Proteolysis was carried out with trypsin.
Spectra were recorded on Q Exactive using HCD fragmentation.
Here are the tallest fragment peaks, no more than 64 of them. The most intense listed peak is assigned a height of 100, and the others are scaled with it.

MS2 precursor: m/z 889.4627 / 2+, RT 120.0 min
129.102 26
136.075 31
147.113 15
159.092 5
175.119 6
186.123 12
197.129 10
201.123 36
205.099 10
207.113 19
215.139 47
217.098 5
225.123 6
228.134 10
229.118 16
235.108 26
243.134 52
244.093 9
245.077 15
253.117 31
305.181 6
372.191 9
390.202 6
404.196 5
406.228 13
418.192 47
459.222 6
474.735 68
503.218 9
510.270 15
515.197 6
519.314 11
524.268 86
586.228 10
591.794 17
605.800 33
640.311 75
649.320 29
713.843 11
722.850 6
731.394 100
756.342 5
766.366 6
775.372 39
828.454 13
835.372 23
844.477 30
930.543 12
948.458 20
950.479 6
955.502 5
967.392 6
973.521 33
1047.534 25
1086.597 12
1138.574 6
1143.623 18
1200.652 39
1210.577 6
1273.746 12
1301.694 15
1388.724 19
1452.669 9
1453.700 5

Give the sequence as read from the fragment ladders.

The precursor ion at m/z 889.4627 carries charge 2+, so its neutral mass is 1776.911 Da.

y series, C-terminal end first, starting from the mass of water plus a proton (19.018):
y1 147.113: +128.095 = K
y3 305.181: +158.068 = possibly A + S, or G + T
y4 406.228: +101.047 = T
y5 519.314: +113.086 = L/I
y7 731.394: +212.080 = possibly D + P
y8 844.477: +113.083 = L/I
y9 973.521: +129.044 = E
y10 1086.597: +113.076 = L/I
y11 1143.623: +57.026 = G
y12 1200.652: +57.029 = G
y13 1301.694: +101.042 = T
y14 1388.724: +87.030 = S
From: last y ion; to: whole peptide (MH+); difference: 389.19 = a stretch that the mass alone does not identify

b ions, from the N-terminus, starting at a proton (1.007):
b2 243.134: +242.127 = possibly E + L/I, or K + N
b3 390.202: +147.068 = F
b? 1047.534: +657.332 = a stretch that the mass alone does not identify

Together the steps give <gap 242.127>FSTGGLEL<gap 212.080>LT<gap 158.068>K, with each open stretch written as its mass. Each L may be isoleucine.

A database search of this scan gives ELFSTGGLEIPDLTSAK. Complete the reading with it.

242.127 Da is EL, whose residues add up to 242.127.
212.080 Da is PD, whose residues add up to 212.080.
158.068 Da is SA, whose residues add up to 158.069.
The whole peptide comes to 1776.915 Da, against 1776.911 measured.

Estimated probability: 99%
Explained peaks: 731.394 [y7] | 243.134 [b2] | 215.139 [a2] | 1200.652 [y12] | 201.123 [y2-NH3] | 973.521 [y9] | 844.477 [y8] | 129.102 [y1-H2O] | 1047.534 [b10] | 1388.724 [y14] | 1143.623 [y11] | 147.113 [y1] | 1301.694 [y13] | 406.228 [y4] | 1086.597 [y10] | 519.314 [y5] | 228.134 [int GGL] | 372.191 [b3-H2O] | 390.202 [b3] | 459.222 [b4-H2O] | 305.181 [y3] | 225.123 [b2-H2O] | 955.502 [y9-H2O]